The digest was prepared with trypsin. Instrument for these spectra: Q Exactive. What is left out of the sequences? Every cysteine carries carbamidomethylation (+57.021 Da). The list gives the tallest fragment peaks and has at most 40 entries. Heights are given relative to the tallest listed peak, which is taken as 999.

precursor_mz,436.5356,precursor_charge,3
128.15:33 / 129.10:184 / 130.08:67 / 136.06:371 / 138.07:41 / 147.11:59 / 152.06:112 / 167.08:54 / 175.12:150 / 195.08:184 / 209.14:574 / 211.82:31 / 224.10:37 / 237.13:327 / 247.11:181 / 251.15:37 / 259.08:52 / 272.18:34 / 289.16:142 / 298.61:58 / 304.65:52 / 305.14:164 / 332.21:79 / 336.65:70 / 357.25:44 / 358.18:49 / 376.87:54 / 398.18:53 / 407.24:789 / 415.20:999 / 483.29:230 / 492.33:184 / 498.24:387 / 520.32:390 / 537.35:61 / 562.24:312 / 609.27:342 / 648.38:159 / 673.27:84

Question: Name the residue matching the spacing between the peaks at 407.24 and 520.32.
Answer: Difference 113.08, in line with leucine or isoleucine (L/I) (residue mass 113.08).

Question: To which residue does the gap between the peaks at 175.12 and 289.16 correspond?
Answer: Between the peaks lies a gap of 114.04, matching asparagine (N), for which the residue mass is 114.04.

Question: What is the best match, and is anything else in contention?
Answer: HVIGLQM[Oxidation]GS[Phospho]NR, very strong, 99%

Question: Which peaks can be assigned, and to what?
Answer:
175.12,y1 +R
289.16,y2 +N
237.13,b2 +HV
407.24,b4 +IG
520.32,b5 +L
648.38,b6 +Q
358.18,y3-H3PO4
415.20,y4-H3PO4
562.24,y5-H3PO4
332.21,b3-H2O
209.14,a2
492.33,a5

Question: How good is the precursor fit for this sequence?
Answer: The m/z should be 436.5357 in theory, so the error is -0.3 ppm.

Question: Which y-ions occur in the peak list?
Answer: y1 and y2.

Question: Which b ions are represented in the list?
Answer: b2, b4, b5 and b6.

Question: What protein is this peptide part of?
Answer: Transgelin (Tagln, P37804), residues 173 to 183.